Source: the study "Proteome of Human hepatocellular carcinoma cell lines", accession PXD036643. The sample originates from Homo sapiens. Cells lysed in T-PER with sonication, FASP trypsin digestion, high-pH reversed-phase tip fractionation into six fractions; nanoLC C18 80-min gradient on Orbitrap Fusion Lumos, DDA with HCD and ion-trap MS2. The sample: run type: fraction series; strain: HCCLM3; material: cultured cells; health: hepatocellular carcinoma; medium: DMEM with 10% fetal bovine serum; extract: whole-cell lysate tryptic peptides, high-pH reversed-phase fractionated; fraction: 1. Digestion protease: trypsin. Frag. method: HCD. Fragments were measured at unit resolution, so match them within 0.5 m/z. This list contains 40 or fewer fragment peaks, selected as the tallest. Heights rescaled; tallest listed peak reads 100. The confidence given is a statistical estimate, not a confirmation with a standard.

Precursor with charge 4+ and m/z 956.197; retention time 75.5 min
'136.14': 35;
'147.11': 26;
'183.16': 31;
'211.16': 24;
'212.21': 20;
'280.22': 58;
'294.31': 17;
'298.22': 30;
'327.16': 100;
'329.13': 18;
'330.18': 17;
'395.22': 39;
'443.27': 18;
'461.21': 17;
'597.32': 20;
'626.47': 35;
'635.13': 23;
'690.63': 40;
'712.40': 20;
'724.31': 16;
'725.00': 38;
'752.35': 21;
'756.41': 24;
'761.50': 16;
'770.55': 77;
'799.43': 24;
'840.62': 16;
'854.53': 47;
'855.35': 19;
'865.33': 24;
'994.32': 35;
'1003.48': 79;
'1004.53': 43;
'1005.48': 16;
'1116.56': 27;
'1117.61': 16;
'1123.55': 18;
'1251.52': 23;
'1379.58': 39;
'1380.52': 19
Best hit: GIFC(+57.02)HHLEEGAQC(+57.02)PAPLSYVPNDLLGFSDAMTFK (confidence 99%)
PTMs: carbamidomethylation on C4 and carbamidomethylation on C13 | Calculated mass: 3820.7688 Da | Share of listed intensity explained: 62% | Bonds covered: 15 of 33 | Protein: UDP-glucuronosyltransferase 1A10 (UGT1A10, Q9HAW8) | Residues: 171-204 | Organism: Homo sapiens | Measured neutral mass: 3820.759 Da | Order not fixed by the main ion series: G1-H6, L7-E9, G10-A11, P14-A15, P16-V20, P21-L24, G26-F27, A30-M31
Peak assignments: 1003.48 is y9+, 770.55 is b13++, 854.53 is b15++, 1004.53 is y9+ 13C, 690.63 is b12++, 395.22 is y3+, 1379.58 is b12+, 136.14 is immonium Y, 626.47 is b11++, 1116.56 is y10+, 147.11 is y1+, 799.43 is y7+, 756.41 is b20+++, 865.33 is b7+ or b23+++, 1251.52 is b11+, 752.35 is b6+, 712.40 is y6+, 597.32 is y5+, 1380.52 is b12+ 13C, 1123.55 is b9+, 294.31 is y2+, 461.21 is b4-NH3+, 1117.61 is y10+ 13C, 724.31 is a6+, 761.50 is b13-H2O++